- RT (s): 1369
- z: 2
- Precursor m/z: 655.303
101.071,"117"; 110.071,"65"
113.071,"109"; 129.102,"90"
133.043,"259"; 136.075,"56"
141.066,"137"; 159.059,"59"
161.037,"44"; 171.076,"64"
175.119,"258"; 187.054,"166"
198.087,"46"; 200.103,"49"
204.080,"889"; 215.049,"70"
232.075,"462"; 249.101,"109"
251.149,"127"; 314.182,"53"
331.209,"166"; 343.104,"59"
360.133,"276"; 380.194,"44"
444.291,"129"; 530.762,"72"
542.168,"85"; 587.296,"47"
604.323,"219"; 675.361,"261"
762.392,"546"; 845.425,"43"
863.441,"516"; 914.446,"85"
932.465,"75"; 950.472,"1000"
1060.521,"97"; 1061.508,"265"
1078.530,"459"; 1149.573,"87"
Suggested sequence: C[Carbamidomethyl]AQSTSAC[Carbamidomethyl]LGVR
Estimated confidence: 99%
Monoisotopic mass: 1308.5915 Da | Bond coverage: 10 of 11 | Order taken from the database: G10-V11
Identified fragments: [(950.472, "y9"), (204.080, "a2"), (762.392, "y7"), (863.441, "y8"), (232.075, "b2"), (1078.530, "y10"), (360.133, "b3"), (1061.508, "y10-NH3"), (675.361, "y6"), (133.043, "a1"), (175.119, "y1"), (604.323, "y5"), (331.209, "y3"), (444.291, "y4"), (101.071, "imm Q"), (1060.521, "y10-H2O"), (1149.573, "y11"), (932.465, "y9-H2O"), (530.762, "y10-H2O++"), (343.104, "b3-NH3"), (314.182, "y3-NH3"), (200.103, "int(AQ)"), (587.296, "y5-NH3"), (845.425, "y8-H2O")]

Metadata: Experimental condition: run type: standard. Which fragmentation method? HCD. Material: synthetic peptides.